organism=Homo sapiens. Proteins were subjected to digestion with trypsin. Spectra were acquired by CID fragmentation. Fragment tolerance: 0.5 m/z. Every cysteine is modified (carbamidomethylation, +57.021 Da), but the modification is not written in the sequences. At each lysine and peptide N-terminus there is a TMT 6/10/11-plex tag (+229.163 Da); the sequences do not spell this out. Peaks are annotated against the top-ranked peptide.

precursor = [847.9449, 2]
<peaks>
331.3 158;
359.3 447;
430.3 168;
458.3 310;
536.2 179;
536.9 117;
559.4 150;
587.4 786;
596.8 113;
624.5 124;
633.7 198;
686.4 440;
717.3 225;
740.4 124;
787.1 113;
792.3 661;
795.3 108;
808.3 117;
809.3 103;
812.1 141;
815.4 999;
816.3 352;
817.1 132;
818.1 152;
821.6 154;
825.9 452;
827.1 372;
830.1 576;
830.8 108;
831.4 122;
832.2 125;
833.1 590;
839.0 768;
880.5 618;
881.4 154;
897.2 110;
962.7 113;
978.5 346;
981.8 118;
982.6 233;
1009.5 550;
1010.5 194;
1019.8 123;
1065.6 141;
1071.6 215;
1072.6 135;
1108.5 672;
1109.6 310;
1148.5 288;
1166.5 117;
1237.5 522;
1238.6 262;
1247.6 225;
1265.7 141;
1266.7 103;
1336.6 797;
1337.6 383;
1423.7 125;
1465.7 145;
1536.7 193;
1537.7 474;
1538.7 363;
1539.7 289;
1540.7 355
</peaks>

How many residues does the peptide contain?
Its length is 13 residues.

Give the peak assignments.
y7 at 717.3, y8 +Y at 880.5, y9 +E at 1009.5, y10 +V at 1108.5, y11 +E at 1237.5, y12 +V at 1336.6, b2 +EV at 458.3, b3 +E at 587.4, b4 +V at 686.4, b5 +E at 815.4, b6 +Y at 978.5, b7 +S at 1065.6, b8 +T at 1166.5, b9 +V at 1265.7, b11 +AS at 1423.7, b8-H2O at 1148.5, b9-H2O at 1247.6, a1 at 331.3, a3 at 559.4, b1 or y3 at 359.3, a2 or y4 at 430.3, p-H2O++ at 839.0, b5 13C at 816.3, y8 13C at 881.4, y9 13C at 1010.5, y10 13C at 1109.6, y11 13C at 1238.6, b9 13C at 1266.7, y12 13C at 1337.6

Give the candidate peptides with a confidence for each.
EVEVEYSTVASPR
Certainty: almost certain